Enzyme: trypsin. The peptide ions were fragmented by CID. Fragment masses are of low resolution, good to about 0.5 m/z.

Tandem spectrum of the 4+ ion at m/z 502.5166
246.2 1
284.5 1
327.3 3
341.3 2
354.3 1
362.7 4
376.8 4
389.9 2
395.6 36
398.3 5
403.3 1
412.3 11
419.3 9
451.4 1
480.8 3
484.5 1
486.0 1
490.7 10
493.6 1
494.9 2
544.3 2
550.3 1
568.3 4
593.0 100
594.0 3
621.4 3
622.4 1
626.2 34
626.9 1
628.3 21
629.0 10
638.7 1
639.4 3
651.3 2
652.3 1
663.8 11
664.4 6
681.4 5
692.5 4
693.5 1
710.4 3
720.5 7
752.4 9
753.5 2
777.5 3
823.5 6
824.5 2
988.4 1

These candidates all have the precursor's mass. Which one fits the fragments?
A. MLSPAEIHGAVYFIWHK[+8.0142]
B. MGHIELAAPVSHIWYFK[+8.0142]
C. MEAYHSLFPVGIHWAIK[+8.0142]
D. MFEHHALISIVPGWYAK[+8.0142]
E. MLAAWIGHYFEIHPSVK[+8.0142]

Candidate B. Compare the matched b and y ions: 4 for A, 23 for B, 3 for C, 9 for D and 3 for E.

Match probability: 0.99
Annotation: b(7)++ (376.8), y(9)+++ (395.6), b(8)++ (412.3), y(10)+++ (419.3), y(12)+++ (480.8), y(8)++ (544.3), b(5)+ (568.3), y(9)++ (593.0), y(16)+++ (626.2), y(10)++ (628.3), y(4)+ (651.3), y(4)+ isotope (652.3), y(11)++ (663.8), b(6)+ (681.4), y(12)++ (720.5), b(7)+ (752.4), b(7)+ isotope (753.5), b(8)+ (823.5), b(8)+ isotope (824.5)